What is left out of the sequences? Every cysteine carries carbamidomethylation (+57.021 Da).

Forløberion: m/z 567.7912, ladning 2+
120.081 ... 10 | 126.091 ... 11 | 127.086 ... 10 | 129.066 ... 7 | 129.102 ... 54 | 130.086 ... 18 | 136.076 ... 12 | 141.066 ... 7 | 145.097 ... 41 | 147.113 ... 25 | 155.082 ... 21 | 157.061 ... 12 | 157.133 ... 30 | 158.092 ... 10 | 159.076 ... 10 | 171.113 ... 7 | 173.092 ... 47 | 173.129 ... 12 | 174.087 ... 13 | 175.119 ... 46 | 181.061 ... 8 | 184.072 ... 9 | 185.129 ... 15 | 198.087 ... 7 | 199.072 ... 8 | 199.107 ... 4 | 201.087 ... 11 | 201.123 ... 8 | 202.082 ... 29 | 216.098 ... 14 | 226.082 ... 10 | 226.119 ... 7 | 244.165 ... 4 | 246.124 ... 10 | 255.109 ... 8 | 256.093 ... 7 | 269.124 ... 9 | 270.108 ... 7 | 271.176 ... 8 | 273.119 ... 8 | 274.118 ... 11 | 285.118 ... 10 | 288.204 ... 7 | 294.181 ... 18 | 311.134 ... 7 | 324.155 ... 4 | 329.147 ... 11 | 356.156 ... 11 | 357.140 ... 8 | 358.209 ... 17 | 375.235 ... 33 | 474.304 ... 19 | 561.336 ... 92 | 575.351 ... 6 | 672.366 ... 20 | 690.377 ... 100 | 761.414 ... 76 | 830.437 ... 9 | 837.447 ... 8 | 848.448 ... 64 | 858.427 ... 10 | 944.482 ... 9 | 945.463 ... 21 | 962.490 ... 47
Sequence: ATNSAESVSIR, probability 99%
Modifications: none; Chemical formula: C45H79N15O19; Monoisotopic mass: 1133.5677 Da; Precursor mass error: +0.2 ppm; Intensity explained: 71%; Organism: Treponema denticola; Precursor neutral mass: 1133.568 Da
Fragment matches:
mz,ion
690.377,y_6
561.336,y_5
761.414,y_7
848.448,y_8
173.092,b_2
962.490,y_9
175.119,y_1
145.097,a_2
375.235,y_3
202.082,int. NS
945.463,y_9-NH3
155.082,b_2-H2O
672.366,y_6-H2O
474.304,y_4
358.209,y_3-NH3
216.098,int. TN
174.087,int. NS-CO
173.129,int. SI-CO
356.156,b_4-H2O
201.087,int. AE
159.076,int. SA
158.092,y_1-NH3
184.072,int. NS-H2O
830.437,y_8-H2O
269.124,b_3-H2O
944.482,y_9-H2O
255.109,int. NSA-H2O
201.123,int. SI
357.140,b_4-NH3
273.119,int. NSA
271.176,y_2-NH3
141.066,int. SA-H2O
270.108,b_3-NH3
288.204,y_2
198.087,int. TN-H2O

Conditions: Origin (species): Treponema denticola ATCC 35405. The sample: strain: ATCC 35405. Proteolysis: trypsin. The mass spectrometer was Q Exactive.